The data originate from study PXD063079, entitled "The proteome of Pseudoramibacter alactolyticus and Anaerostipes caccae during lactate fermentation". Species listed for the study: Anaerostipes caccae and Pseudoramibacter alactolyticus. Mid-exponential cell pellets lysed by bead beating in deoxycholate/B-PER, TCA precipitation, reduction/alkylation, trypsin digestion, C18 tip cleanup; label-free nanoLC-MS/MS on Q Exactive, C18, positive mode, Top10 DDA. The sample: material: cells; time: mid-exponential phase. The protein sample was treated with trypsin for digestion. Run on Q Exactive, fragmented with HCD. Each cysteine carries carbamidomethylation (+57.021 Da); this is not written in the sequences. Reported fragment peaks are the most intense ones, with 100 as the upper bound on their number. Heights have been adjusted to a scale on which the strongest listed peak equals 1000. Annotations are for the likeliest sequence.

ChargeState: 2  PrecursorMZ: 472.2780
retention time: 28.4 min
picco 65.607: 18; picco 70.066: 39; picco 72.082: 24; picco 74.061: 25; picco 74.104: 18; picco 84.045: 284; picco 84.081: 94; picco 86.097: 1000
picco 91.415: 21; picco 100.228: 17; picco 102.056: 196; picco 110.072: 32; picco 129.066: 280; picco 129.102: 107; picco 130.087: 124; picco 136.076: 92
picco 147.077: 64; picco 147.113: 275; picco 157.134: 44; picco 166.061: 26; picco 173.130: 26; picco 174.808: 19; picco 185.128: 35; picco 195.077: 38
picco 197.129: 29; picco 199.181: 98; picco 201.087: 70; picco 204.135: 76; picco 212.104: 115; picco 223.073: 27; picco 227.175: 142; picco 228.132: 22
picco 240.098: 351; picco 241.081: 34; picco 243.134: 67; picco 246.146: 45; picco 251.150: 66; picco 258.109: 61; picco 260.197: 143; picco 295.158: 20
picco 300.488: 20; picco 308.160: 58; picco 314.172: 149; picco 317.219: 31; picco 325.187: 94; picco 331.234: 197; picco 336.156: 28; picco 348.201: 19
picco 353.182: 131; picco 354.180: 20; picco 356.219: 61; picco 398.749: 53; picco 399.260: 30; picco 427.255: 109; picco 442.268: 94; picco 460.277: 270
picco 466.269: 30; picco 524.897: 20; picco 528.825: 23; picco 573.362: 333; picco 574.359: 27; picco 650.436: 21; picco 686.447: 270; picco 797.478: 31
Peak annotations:
147.113 y1 +K
260.197 y2 +I
331.234 y3 +A
460.277 y4 +E
573.362 y5 +L
686.447 y6 +L
258.109 b2 +EQ
129.102 y1-H2O
130.087 y1-NH3
442.268 y4-H2O
797.478 y7-NH3
398.749 y7-H2O(2+)
240.098 b2-H2O
241.081 b2-NH3
353.182 b3-H2O
466.269 b4-H2O
102.056 a1
157.134 int AI-CO
185.128 int AI
199.181 int LL-CO
201.087 int EA
227.175 int LL
243.134 int LE
314.172 int LEA
356.219 int LLE
427.255 int LLEA
84.045 imm. E-H2O
84.081 imm. K-NH3
86.097 imm. L/I
Interpretation: EQLLEAIK
Assignment confidence: 0.99
Modified residues: none
Chemical formula: C42H74N10O14
Calculated monoisotopic mass: 942.5386 Da
Intensity explained: 76%
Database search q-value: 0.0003
Protein match: Pyruvate, phosphate dikinase (ppdK, B0MAG9)
Residues: 202-209
Precursor neutral mass: 942.541 Da